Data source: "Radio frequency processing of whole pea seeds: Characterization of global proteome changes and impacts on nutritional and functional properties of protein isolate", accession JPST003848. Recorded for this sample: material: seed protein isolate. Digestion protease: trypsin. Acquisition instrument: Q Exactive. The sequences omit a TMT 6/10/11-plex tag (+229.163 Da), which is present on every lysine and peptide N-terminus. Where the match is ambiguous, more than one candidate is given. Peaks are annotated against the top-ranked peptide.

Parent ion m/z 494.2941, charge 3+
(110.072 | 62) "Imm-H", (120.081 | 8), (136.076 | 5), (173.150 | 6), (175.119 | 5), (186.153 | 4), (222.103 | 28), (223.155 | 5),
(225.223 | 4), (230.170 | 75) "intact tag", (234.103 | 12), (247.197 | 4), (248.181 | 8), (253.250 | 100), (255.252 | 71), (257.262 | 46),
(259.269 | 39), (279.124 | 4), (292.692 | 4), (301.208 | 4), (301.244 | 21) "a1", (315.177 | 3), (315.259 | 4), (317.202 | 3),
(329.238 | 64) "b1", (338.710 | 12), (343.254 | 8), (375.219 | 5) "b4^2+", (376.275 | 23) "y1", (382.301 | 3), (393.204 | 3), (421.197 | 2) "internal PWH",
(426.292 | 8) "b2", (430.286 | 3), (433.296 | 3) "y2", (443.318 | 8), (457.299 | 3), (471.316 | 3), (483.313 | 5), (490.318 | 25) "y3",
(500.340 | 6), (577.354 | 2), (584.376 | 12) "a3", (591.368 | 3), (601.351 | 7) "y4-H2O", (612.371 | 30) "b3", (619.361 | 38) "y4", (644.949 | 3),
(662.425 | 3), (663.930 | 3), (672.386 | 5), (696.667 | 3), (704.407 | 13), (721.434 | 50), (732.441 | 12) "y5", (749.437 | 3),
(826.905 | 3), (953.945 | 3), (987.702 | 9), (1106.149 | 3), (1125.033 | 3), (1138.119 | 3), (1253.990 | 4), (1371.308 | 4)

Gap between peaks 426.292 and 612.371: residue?
Gap: 186.079 | Match: tryptophan (W) | Residue mass: 186.079

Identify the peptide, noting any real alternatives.
VPWHIEGGK, almost certain

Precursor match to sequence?
theoretical_mz=494.2941; error=+0.1 ppm.

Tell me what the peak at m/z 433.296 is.
That peak, m/z 433.296, is y2: the last 2 residues (GK), charge 1+.

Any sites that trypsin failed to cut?
It has none.